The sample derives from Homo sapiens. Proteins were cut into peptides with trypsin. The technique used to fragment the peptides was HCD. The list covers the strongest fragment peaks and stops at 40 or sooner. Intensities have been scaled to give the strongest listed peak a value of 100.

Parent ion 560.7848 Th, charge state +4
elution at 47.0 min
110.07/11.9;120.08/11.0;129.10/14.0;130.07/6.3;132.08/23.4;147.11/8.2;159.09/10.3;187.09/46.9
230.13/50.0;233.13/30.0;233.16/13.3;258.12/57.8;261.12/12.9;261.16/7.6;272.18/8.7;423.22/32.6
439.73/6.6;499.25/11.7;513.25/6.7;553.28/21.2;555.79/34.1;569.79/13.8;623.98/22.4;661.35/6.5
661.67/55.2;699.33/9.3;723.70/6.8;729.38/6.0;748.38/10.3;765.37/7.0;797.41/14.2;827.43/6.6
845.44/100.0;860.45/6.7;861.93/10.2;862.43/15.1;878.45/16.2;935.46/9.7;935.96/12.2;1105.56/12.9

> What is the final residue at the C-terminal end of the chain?
Residue: lysine (K).

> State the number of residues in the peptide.
It contains 18 residues.

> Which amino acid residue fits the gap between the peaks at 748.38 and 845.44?
Gap of 97.06 observed, consistent with residue mass 97.05 for proline (P).

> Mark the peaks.
y1 +K 147.11
y6 748.38
y7 +P 845.44
y7²⁺ 423.22
y9 +PY 1105.56
y9²⁺ 553.28
y13²⁺ 797.41
y14²⁺ +Q(+0.98) 861.93
y15²⁺ +F 935.46
y15³⁺ 623.98
y16³⁺ +L 661.67
y17³⁺ +W 723.70
b2 +AW 258.12
y1-H2O 129.10
y7-H2O 827.43
a2 230.13
PY-CO internal 233.13
LF-CO internal 233.16
PY internal 261.12
LF internal 261.16
PSEEQK internal 699.33
imm H 110.07
imm F 120.08
imm W 159.09
y14²⁺+i 862.43
y15²⁺+i 935.96

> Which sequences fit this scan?
AWLFQ(+0.98)HLTHPYPSEEQKK
Estimated confidence: 99%

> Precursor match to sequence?
With a calculated m/z of 560.7838, the error comes to +1.7 ppm.

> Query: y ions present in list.
y1, y6, y7, y9, y13, y14, y15, y16 and y17.

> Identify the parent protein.
Homeobox protein Meis1 (MEIS1, O00470), residues 289 to 306; it is shared, with other genes numbering 1.